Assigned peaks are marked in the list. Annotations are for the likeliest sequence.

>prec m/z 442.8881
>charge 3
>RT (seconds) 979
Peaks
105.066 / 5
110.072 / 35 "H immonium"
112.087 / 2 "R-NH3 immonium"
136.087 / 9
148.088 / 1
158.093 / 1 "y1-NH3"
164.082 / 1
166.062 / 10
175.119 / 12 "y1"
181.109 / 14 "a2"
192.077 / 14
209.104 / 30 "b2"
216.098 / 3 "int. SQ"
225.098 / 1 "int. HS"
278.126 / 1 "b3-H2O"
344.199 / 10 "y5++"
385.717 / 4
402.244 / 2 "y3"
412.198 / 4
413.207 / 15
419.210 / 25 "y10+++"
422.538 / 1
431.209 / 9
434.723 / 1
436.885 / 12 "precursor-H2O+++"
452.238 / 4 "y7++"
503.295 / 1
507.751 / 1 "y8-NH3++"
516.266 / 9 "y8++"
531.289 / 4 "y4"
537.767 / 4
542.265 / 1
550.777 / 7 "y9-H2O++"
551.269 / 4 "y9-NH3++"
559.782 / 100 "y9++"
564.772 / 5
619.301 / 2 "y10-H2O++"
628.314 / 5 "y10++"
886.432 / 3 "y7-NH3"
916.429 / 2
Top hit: AHSQTDRENLR [almost certain, 99%]
Modified residues: none
Chemical formula: C52H87N21O20
Share of listed intensity explained: 76%
Bond coverage: 8 of 10
Observed mass: 1325.642 Da
Stretches of unproven order: T5-D6, N9-L10

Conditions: Taxon: Homo sapiens. Sample details: material: cells; extract: HLA class I bound peptides (immunoprecipitation); fraction: SCX fraction 2. Fragmentation | HCD.